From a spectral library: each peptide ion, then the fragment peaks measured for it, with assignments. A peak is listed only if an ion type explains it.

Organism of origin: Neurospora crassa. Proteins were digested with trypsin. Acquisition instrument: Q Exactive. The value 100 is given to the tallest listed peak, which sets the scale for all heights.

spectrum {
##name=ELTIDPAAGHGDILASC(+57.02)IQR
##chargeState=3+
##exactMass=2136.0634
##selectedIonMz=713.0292
215.139 -- 100 (a(2))
1132.579 -- 53 (y(10))
783.397 -- 51 (y(15)(2+))
175.119 -- 47 (y(1))
110.072 -- 39 (imm. H)
734.362 -- 36 (y(6))
847.445 -- 35 (y(7))
326.172 -- 31 (b(3)-18)
663.327 -- 27 (y(5))
960.526 -- 23 (y(8))
243.134 -- 22 (b(2))
312.156 -- 20 (TID-18 internal)
1326.660 -- 19 (y(12))
635.325 -- 18 (y(11)(2+))
169.097 -- 17 (PA internal)
330.164 -- 16 (TID internal)
225.123 -- 14 (b(2)-18)
774.386 -- 14 (y(15)-18(2+))
101.071 -- 14 (imm. Q)
699.346 -- 13 (y(13)(2+))
}
Posterior probability: 99%

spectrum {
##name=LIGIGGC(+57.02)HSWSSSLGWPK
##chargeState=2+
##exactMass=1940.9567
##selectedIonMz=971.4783
244.166 -- 100 (y(2))
159.092 -- 52 (imm. W)
129.103 -- 40 (y(1)-18)
199.181 -- 36 (a(2))
147.113 -- 27 (y(1))
284.197 -- 26 (b(3))
226.155 -- 24 (y(2)-18)
227.176 -- 22 (b(2))
110.072 -- 16 (imm. H)
130.087 -- 14 (y(1)-17)
285.157 -- 10 (GIGG internal)
143.118 -- 8 (IG-28 internal)
430.244 -- 8 (y(3))
173.129 -- 8 (SL-28 internal)
1134.552 -- 8 (y(10))
861.440 -- 7 (y(8))
487.266 -- 7 (y(4))
1047.516 -- 7 (y(9))
171.113 -- 7 (IG internal)
201.124 -- 7 (SL internal)
}
Posterior probability: 90%

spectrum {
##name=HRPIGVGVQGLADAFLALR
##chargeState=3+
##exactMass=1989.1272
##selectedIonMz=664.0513
717.417 -- 100 (b(7))
690.431 -- 91 (y(6))
876.495 -- 89 (y(8))
805.458 -- 71 (y(7))
359.209 -- 67 (b(7)(2+))
1046.602 -- 66 (y(10))
788.492 -- 61 (a(8))
120.081 -- 54 (imm. F)
129.103 -- 48 (GV-28 internal)
175.119 -- 47 (y(1))
501.287 -- 46 (b(10)(2+))
816.486 -- 44 (b(8))
294.168 -- 41 (b(2))
101.072 -- 37 (imm. Q)
619.395 -- 31 (y(5))
472.776 -- 29 (b(9)(2+))
110.072 -- 26 (imm. H)
408.746 -- 24 (b(8)(2+))
1001.570 -- 23 (b(10))
277.142 -- 23 (b(2)-17)
472.326 -- 22 (y(4))
561.328 -- 20 (b(5))
660.396 -- 18 (b(6))
989.583 -- 18 (y(9))
1174.660 -- 17 (y(11))
632.402 -- 17 (a(6))
1157.636 -- 15 (y(11)-17)
186.088 -- 14 (QG internal)
157.098 -- 13 (GV internal)
185.129 -- 12 (LA internal)
158.093 -- 11 (y(1)-17)
689.426 -- 11 (a(7))
}
Posterior probability: 99%

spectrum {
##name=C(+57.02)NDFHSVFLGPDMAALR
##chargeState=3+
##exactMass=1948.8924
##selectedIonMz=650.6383
120.081 -- 100 (imm. F)
561.319 -- 64 (y(5))
830.422 -- 61 (y(8))
676.345 -- 47 (y(6))
175.119 -- 45 (y(1))
773.399 -- 39 (y(7))
110.072 -- 36 (imm. H)
430.278 -- 34 (y(4))
270.108 -- 21 (GPD internal)
213.088 -- 19 (PD internal)
761.267 -- 18 (b(6))
842.326 -- 16 (b(7)-18)
943.504 -- 15 (y(9))
743.256 -- 15 (b(6)-18)
127.087 -- 15 (GP-28 internal)
860.332 -- 14 (b(7))
359.243 -- 13 (y(3))
381.139 -- 13 (b(6)(2+))
1007.400 -- 13 (b(8))
133.043 -- 13 (a(1))
372.132 -- 12 (b(6)-18(2+))
674.235 -- 12 (b(5))
387.203 -- 11 (y(7)(2+))
185.092 -- 10 (PD-28 internal)
843.316 -- 10 (b(7)-17)
390.106 -- 9 (b(3))
158.092 -- 8 (y(1)-17)
155.082 -- 8 (GP internal)
}
Posterior probability: 99%

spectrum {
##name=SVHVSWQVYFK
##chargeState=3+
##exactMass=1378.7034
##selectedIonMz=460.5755
120.081 -- 100 (imm. F)
147.113 -- 87 (y(1))
324.167 -- 81 (b(3))
129.102 -- 81 (y(1)-18)
136.076 -- 79 (imm. Y)
294.182 -- 72 (y(2))
159.092 -- 66 (imm. W)
110.072 -- 57 (imm. H)
130.087 -- 50 (y(1)-17)
159.113 -- 49 (a(2))
237.135 -- 42 (VH internal)
457.245 -- 41 (y(3))
306.156 -- 32 (b(3)-18)
510.267 -- 28 (b(5))
423.237 -- 27 (b(4))
667.346 -- 27 (y(5)-17)
556.317 -- 23 (y(4))
235.145 -- 20 (VY-28 internal)
209.140 -- 19 (VH-28 internal)
492.257 -- 18 (b(5)-18)
263.139 -- 17 (VY internal)
101.072 -- 14 (imm. Q)
}
Posterior probability: 99%